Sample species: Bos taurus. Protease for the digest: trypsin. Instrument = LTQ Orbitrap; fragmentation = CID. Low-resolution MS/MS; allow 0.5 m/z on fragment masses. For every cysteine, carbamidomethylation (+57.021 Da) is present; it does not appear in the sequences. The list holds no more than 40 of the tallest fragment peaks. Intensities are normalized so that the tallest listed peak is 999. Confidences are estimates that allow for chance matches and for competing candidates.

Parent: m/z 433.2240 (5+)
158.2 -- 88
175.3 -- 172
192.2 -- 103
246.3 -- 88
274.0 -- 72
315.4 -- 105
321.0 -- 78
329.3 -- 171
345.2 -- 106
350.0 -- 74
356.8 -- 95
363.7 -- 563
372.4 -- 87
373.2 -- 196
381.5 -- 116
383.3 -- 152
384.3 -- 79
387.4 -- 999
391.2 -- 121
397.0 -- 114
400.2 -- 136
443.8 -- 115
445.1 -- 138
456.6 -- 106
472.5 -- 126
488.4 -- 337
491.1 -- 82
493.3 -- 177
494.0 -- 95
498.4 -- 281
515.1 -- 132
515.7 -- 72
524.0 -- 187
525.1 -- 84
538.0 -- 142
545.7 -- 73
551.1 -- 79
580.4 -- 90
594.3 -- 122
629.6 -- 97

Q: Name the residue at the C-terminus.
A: Arginine [R].

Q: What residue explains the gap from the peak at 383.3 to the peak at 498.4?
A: The gap equals 115.1 and corresponds to aspartate (D), which has a residue mass of 115.0.

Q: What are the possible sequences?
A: RPSQRSKYLASASTMDHAR (confidence 99%)

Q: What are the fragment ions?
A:
175.3: y1
246.3: y2
315.4: y5(2+)
383.3: y3
387.4: y11(3+)
488.4: y9(2+)
498.4: y4
524.0: y10(2+)
580.4: y11(2+)
594.3: b10(2+) or b16(3+)

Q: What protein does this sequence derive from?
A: Myelin basic protein (MBP, P02687), residues 5 to 23.